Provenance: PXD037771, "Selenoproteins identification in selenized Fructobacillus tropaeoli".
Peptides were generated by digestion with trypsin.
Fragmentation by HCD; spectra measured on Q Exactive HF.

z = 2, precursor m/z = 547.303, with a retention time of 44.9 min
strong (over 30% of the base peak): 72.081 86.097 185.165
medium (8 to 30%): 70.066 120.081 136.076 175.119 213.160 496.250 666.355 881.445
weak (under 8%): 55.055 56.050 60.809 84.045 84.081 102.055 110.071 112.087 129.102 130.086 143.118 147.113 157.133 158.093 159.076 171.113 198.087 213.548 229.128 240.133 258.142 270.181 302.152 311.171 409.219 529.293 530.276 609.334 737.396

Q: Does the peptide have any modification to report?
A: No modification to report.

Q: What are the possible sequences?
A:
- VLGSAGISFSR (prob. 0.99)

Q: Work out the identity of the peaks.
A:
86.097 imm(L/I)
185.165 a2
72.081 imm(V)
213.160 b2
666.355 y6
496.250 y4
175.119 y1
881.445 y9
120.081 imm(F)
270.181 b3
737.396 y7
171.113 int. LG
143.118 int. LG-28
258.142 int. LGS
609.334 y5
158.093 y1-17
112.087 imm(R-17)
409.219 y3
240.133 int. LGS-18
159.076 int. SA

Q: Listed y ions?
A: y1, y3, y4, y5, y6, y7 and y9.